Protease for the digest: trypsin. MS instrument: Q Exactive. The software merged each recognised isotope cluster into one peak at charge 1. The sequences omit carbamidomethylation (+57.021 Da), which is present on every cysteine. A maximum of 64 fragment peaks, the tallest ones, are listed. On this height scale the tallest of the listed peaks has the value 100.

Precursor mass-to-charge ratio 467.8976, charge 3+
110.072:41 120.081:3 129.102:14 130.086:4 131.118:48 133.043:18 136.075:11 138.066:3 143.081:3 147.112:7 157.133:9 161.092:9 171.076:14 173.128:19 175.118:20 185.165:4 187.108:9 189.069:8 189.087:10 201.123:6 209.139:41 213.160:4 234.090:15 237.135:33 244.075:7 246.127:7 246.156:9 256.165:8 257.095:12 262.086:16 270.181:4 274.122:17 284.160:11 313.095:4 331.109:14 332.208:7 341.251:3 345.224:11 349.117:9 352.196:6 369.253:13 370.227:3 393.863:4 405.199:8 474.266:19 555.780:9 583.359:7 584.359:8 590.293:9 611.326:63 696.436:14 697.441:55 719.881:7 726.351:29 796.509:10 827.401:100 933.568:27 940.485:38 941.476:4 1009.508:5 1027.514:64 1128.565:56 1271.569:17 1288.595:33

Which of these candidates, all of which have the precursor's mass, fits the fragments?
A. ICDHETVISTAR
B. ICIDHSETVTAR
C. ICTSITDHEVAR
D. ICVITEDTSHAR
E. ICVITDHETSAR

Which one? C, ICTSITDHEVAR. Matches (b and y ions) = 5 for A, 5 for B, 12 for C, 5 for D and 5 for E.

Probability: 99%
Ions assigned:
827.40 y7
1027.51 y9
611.33 y5
1128.57 y10
110.07 immonium H
940.49 y8
1288.60 y11
726.35 y6
175.12 y1
474.27 y4
173.13 int(SI-CO)
133.04 immonium C(cam)
1271.57 y11-NH3
274.12 b2
262.09 int(CT)
234.09 int(CT-CO)
171.08 int(TS-H2O)
331.11 int(CTS-H2O)
345.22 y3
189.09 int(TS)
246.16 y2
555.78 y10-H2O 2+
161.09 int(TS-CO)
349.12 int(CTS)
405.20 y7-H2O 2+
246.13 a2
244.08 int(CT-H2O)
201.12 int(SI)
1009.51 y9-H2O